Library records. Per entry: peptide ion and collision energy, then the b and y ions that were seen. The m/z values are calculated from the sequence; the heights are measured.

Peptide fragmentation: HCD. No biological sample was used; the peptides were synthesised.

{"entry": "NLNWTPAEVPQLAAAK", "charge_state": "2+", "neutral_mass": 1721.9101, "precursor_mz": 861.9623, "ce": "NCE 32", "msms": [[147.113, 25, "y1"], [218.150, 33, "y2"], [228.134, 531, "b2"], [289.187, 51, "y3"], [342.177, 297, "b3"], [360.224, 68, "y4"], [473.308, 55, "y5"], [528.257, 113, "b4"], [547.814, 47, "y11^2+"], [598.338, 7, "y12^2+"], [629.304, 90, "b5"], [698.420, 706, "y7"], [797.488, 101, "y8"], [926.531, 65, "y9"], [997.568, 41, "y10"], [1025.505, 7, "b9"], [1094.620, 999, "y11"], [1195.668, 230, "y12"], [1381.747, 66, "y13"], [1495.790, 19, "y14"]]}

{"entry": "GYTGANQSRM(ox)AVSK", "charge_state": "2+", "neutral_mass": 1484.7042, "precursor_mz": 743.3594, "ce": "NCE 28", "msms": [[147.113, 213, "y1"], [221.092, 171, "b2"], [234.145, 999, "y2"], [322.140, 124, "b3"], [333.213, 188, "y3"], [379.161, 31, "b4"], [404.250, 79, "y4"], [450.198, 85, "b5"], [518.764, 101, "y9^2+"], [541.738, 91, "b10^2+"], [551.286, 64, "y5"], [554.282, 82, "y10^2+"], [564.241, 32, "b6"], [577.256, 298, "b11^2+"], [582.793, 281, "y11^2+"], [626.791, 138, "b12^2+"], [633.317, 682, "y12^2+"], [670.307, 159, "b13^2+"], [692.300, 55, "b7"], [707.387, 44, "y6"], [714.849, 50, "y13^2+"], [794.419, 119, "y7"], [922.477, 121, "y8"], [935.433, 99, "b9"], [1036.520, 151, "y9"], [1082.468, 38, "b10"], [1107.557, 34, "y10"], [1153.505, 151, "b11"], [1164.579, 168, "y11"], [1252.574, 730, "b12"], [1265.627, 61, "y12"], [1339.606, 171, "b13"]]}

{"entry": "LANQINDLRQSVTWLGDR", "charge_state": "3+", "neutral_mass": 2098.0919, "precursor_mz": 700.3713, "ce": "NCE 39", "msms": [[175.119, 999, "y1"], [185.128, 341, "b2"], [290.146, 38, "y2"], [299.171, 90, "b3"], [347.167, 176, "y3"], [427.230, 85, "b4"], [460.251, 219, "y4"], [609.323, 90, "y10^2+"], [646.331, 152, "y5"], [665.865, 956, "y11^2+"], [723.378, 77, "y12^2+"], [747.378, 303, "y6"], [780.400, 258, "y13^2+"], [836.942, 338, "y14^2+"], [846.447, 83, "y7"], [900.971, 81, "y15^2+"], [933.479, 147, "y8"], [957.993, 281, "y16^2+"], [993.511, 240, "y17^2+"], [1061.537, 182, "y9"]]}

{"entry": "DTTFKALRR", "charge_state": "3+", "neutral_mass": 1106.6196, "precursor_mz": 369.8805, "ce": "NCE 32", "msms": [[175.119, 481, "y1"], [217.082, 80, "b2"], [222.656, 9, "y3^2+"], [258.174, 108, "y4^2+"], [322.222, 388, "y5^2+"], [331.220, 26, "y2"], [395.756, 779, "y6^2+"], [444.304, 49, "y3"], [446.280, 999, "y7^2+"], [496.804, 117, "y8^2+"], [515.341, 151, "y4"], [643.436, 78, "y5"], [790.505, 10, "y6"]]}

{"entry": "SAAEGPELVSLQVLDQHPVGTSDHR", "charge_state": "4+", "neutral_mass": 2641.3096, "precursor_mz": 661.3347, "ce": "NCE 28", "msms": [[159.076, 365, "b2"], [175.119, 76, "y1"], [230.114, 205, "b3"], [312.178, 695, "y2"], [359.156, 159, "b4"], [416.178, 59, "b5"], [427.205, 16, "y3"], [434.717, 51, "y8^2+"], [454.557, 32, "y12^3+"], [487.580, 54, "y13^3+"], [503.247, 82, "y9^2+"], [514.237, 21, "y4"], [530.266, 95, "y14^3+"], [567.276, 168, "y10^2+"], [567.960, 42, "y15^3+"], [596.971, 30, "y16^3+"], [624.789, 392, "y11^2+"], [629.994, 30, "y17^3+"], [642.273, 173, "b7"], [672.306, 83, "y6"], [681.331, 999, "y12^2+"], [730.866, 838, "y13^2+"], [743.054, 132, "y20^3+"], [755.357, 300, "b8"], [762.061, 105, "y21^3+"], [771.374, 45, "y7"], [794.895, 595, "y14^2+"], [823.407, 33, "b24^3+"], [828.754, 41, "y23^3+"], [851.437, 197, "y15^2+"], [852.433, 65, "y24^3+"], [854.425, 139, "b9"], [868.427, 248, "y8"], [894.953, 590, "y16^2+"], [941.457, 102, "b10"], [944.487, 178, "y17^2+"], [1001.029, 47, "y18^2+"], [1005.486, 32, "y9"], [1054.542, 31, "b11"], [1133.545, 20, "y10"], [1182.600, 37, "b12"]]}

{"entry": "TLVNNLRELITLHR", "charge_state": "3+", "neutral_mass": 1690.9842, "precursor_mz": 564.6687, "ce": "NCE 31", "msms": [[175.119, 52, "y1"], [215.139, 167, "b2"], [263.658, 5, "y4^2+"], [312.178, 11, "y2"], [314.207, 13, "b3"], [406.243, 5, "b7^2+"], [425.262, 14, "y3"], [470.764, 15, "b8^2+"], [519.314, 13, "y8^2+"], [526.310, 68, "y4"], [527.306, 21, "b9^2+"], [575.856, 19, "y9^2+"], [632.878, 49, "y10^2+"], [639.394, 43, "y5"], [689.899, 350, "y11^2+"], [690.914, 51, "b12^2+"], [739.434, 999, "y12^2+"], [752.478, 4, "y6"], [795.976, 56, "y13^2+"], [881.520, 6, "y7"], [940.521, 14, "b8"], [1053.605, 17, "b9"], [1166.689, 5, "b10"]]}

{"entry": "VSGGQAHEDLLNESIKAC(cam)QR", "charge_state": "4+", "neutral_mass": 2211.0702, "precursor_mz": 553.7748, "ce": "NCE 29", "msms": [[175.119, 8, "y1"], [187.108, 77, "b2"], [331.674, 22, "y5^2+"], [388.216, 18, "y6^2+"], [431.732, 50, "y7^2+"], [441.191, 8, "b9^2+"], [463.208, 22, "y3"], [496.253, 16, "y8^2+"], [534.245, 82, "y4"], [571.618, 38, "y14^3+"], [595.297, 27, "y15^3+"], [609.817, 20, "y10^2+"], [637.983, 12, "y16^3+"], [656.990, 57, "y17^3+"], [662.340, 86, "y5"], [666.359, 27, "y11^2+"], [675.997, 615, "y18^3+"], [705.008, 999, "y19^3+"], [723.872, 35, "y12^2+"], [775.424, 36, "y6"], [788.393, 74, "y13^2+"], [856.923, 82, "y14^2+"], [862.456, 26, "y7"], [892.441, 40, "y15^2+"], [991.499, 15, "y8"], [1105.542, 11, "y9"], [1107.543, 9, "b11"]]}